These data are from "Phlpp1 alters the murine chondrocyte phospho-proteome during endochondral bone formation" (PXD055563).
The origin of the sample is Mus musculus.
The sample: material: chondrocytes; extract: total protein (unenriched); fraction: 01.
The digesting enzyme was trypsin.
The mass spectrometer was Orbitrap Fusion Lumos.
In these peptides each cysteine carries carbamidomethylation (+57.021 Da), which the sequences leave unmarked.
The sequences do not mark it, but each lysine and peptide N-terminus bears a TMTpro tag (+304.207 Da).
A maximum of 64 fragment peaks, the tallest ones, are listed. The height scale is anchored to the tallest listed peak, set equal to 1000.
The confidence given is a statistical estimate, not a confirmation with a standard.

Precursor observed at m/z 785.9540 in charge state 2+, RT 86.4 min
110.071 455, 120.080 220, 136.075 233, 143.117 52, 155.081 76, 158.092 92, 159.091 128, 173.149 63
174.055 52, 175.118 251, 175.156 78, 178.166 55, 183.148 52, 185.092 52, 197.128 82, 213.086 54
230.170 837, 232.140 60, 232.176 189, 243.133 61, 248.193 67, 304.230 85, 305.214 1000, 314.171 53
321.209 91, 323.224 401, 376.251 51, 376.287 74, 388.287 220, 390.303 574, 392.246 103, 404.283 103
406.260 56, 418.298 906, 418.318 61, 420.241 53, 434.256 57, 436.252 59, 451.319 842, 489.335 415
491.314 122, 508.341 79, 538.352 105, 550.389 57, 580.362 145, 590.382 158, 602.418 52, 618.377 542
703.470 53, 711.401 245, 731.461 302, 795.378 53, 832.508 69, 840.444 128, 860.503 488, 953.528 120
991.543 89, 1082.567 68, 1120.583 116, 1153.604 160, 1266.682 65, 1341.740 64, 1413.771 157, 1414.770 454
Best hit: IAELEMEK
Match probability: 99%
Formula: C57[13C]14H121N11[15N]4O21S; Precursor error: +0.1 ppm; Explained intensity: 53%; Bond coverage: 7 of 7; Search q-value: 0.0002; Protein: Golgb1 protein (Golgb1, B2RWW2); Location: 1837-1844; Protein's organism: Mus musculus; Observed mass: 1569.893 Da; Stretches of unproven order: none
Marked peaks: 243.133 is internal EL; 305.214 is cleaved tag; 314.171 is internal AEL; 390.303 is a1; 418.298 is b1; 451.319 is y1; 489.335 is b2; 580.362 is y2; 590.382 is a3; 618.377 is b3; 703.470 is a4; 711.401 is y3; 731.461 is b4; 832.508 is a5; 840.444 is y4; 860.503 is b5; 953.528 is y5; 991.543 is b6; 1082.567 is y6; 1120.583 is b7; 1153.604 is y7